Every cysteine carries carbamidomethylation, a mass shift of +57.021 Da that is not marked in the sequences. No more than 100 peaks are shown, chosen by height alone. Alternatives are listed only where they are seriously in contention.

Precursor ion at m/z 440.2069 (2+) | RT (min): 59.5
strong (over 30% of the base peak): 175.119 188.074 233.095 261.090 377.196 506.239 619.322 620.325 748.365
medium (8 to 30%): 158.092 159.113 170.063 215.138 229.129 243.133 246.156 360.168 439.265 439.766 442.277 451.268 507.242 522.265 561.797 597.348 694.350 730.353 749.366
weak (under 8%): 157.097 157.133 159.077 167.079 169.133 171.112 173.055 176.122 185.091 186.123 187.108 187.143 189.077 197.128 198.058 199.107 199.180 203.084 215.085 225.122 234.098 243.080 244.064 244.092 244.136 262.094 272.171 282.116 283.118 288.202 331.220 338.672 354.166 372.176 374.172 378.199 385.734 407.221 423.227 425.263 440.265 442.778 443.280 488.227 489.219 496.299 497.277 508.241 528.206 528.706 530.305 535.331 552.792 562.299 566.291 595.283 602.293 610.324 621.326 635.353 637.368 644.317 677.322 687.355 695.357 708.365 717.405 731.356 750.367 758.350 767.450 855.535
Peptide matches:
- MEIEMAR [firm]
PTMs: none
Chemical formula: C35H62N10O12S2
Calculated monoisotopic mass: 878.3990 Da
Precursor mass error: +0.3 ppm
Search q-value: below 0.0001
Species: Ruegeria pomeroyi
Measured neutral mass: 878.399 Da
Order taken from the database: none
What each peak is: 158.092 -> y1-NH3 | 175.119 -> y1 | 176.122 -> y1 isotope | 203.084 -> int. MA | 215.138 -> int. EI-CO | 225.122 -> int. EI-H2O | 229.129 -> y2-NH3 | 233.095 -> a2 | 234.098 -> a2 isotope | 243.080 -> b2-H2O | 243.133 -> int. EI | 244.136 -> int. EI isotope | 246.156 -> y2 | 261.090 -> b2 | 262.094 -> b2 isotope | 354.166 -> int. EIE-H2O | 360.168 -> y3-NH3 | 372.176 -> int. EIE | 374.172 -> b3 | 377.196 -> y3 | 378.199 -> y3 isotope | 488.227 -> y4-H2O | 506.239 -> y4 | 507.242 -> y4 isotope | 508.241 -> y4 2nd isotope | 602.293 -> y5-NH3 | 619.322 -> y5 | 620.325 -> y5 isotope | 621.326 -> y5 2nd isotope | 730.353 -> y6-H2O | 731.356 -> y6-H2O isotope | 748.365 -> y6 | 749.366 -> y6 isotope | 750.367 -> y6 2nd isotope

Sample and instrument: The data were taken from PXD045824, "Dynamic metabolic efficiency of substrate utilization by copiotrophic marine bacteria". Species in the dataset: Alteromonas macleodii and Ruegeria pomeroyi DSS-3. The sample: strain: DSS-3; material: cells; medium: acetate. Digestion protease: trypsin. The instrument was Orbitrap Fusion.